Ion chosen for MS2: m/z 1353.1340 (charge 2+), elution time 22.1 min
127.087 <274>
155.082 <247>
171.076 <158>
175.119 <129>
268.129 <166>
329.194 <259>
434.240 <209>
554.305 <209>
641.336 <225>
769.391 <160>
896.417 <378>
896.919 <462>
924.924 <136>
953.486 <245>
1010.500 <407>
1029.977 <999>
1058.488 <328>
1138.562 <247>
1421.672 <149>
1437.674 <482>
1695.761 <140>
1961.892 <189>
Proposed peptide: GFSGLQGPP[Oxidation]GPP[Oxidation]GSP[Oxidation]GEQGPSGASGPAGPR (confidence 35%)
Matched peaks:
m/z 127.087: int. GP-CO
m/z 155.082: int. GP
m/z 171.076: int. P[Oxidation]G
m/z 175.119: y1
m/z 268.129: int. GPP[Oxidation]
m/z 329.194: y3
m/z 554.305: y6
m/z 641.336: y7
m/z 769.391: y9
m/z 896.417: y20²⁺
m/z 896.919: y20²⁺ M+1
m/z 924.924: y21²⁺
m/z 953.486: y11
m/z 1010.500: y12
m/z 1029.977: y23²⁺
m/z 1058.488: y24²⁺
m/z 1138.562: y13
m/z 1437.674: y16
m/z 1695.761: b18
m/z 1961.892: y22

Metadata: organism=Homo sapiens. Conditions of this sample: material: Achilles tendon; extract: fascicle (laser capture). Protease: trypsin. Which instrument? Q Exactive.